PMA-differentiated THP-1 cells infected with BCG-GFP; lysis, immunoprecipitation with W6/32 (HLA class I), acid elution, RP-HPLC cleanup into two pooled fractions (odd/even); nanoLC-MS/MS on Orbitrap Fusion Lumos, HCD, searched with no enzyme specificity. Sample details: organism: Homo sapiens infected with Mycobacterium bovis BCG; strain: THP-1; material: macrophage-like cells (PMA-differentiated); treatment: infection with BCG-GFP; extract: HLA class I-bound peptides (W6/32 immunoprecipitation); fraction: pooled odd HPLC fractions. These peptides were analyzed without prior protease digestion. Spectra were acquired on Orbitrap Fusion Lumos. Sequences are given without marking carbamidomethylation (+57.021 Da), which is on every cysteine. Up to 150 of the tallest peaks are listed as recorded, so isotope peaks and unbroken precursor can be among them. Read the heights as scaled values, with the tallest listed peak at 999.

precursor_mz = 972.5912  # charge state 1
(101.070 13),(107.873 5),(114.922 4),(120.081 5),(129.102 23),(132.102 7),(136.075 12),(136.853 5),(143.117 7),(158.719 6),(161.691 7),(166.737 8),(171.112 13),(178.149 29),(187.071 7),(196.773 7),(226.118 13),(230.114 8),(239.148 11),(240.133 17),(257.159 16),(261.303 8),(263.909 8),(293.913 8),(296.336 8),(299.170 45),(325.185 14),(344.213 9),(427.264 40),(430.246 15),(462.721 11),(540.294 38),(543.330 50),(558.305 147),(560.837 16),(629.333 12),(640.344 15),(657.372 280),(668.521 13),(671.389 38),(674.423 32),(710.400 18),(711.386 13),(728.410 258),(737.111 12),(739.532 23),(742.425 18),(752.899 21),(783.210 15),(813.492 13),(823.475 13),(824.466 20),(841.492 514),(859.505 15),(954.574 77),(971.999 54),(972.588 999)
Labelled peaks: 101.07 [imm. Q], 132.10 [y1], 143.12 [a2], 171.11 [b2], 257.16 [internal QK], 299.17 [b3], 427.26 [b4], 430.25 [internal KMVA], 540.29 [b5-H2O], 558.31 [b5], 640.34 [b6-NH3], 657.37 [b6], 674.42 [y6], 710.40 [b7-H2O], 711.39 [b7-NH3], 728.41 [b7], 813.49 [a8], 823.48 [b8-H2O], 824.47 [b8-NH3], 841.49 [b8], 954.57 [precursor-H2O], 972.59 [precursor]
What it could be:
1) GLQKMVALL	99%
Modifications: none
Molecular formula: C44H81N11O11S
Calculated mass: 971.5838 Da
Precursor error: +0.2 ppm
Matched intensity: 83%
Source protein: Catenin beta-1 (CTNNB1, P35222)